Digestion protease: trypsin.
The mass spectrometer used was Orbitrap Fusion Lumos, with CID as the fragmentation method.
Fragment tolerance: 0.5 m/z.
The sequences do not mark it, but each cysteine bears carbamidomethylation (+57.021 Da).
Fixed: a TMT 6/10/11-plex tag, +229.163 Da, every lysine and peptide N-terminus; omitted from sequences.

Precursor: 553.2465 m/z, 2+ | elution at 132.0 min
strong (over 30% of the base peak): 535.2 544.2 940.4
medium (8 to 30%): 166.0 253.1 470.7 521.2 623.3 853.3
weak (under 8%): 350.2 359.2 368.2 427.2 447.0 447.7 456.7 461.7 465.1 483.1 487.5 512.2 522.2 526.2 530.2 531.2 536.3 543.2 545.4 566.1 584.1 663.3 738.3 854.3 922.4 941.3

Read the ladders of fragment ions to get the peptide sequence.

The precursor is at m/z 553.2465, its charge is 2+, and its neutral mass is 1104.478 Da.

y series, read from the C-terminus, starting from water plus a proton (19.018):
y1 166.0: +147.0 = F
y2 253.1: +87.1 = S
y? 584.1: +331.0 = an open gap
Whole peptide (MH+) minus the last y ion: 521.4 = a mass that would fit E + Y, after taking off the terminal +229.16

b series (read from the N-terminus; start 1.007, a proton):
b1 359.2: +358.2 = E with the terminal +229.16
b2 522.2: +163.0 = Y
b3 623.3: +101.1 = T
b4 738.3: +115.0 = D
b5 853.3: +115.0 = D
b6 940.4: +87.1 = S
From the last b ion to the whole peptide (MH+ - H2O): 147.1 = F

Peptide match EYTDDSF; calc. mass 1104.481 Da.

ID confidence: 0.99
Matched peaks: y1 166.0, y2 253.1, b1 359.2, y4-H2O 465.1, b2 522.2, p-H2O^2+ 544.2, y5-H2O 566.1, y5 584.1, b3 623.3, b4 738.3, b5 853.3, b5 isotope 854.3, b6-H2O 922.4, b6 940.4, b6 isotope 941.3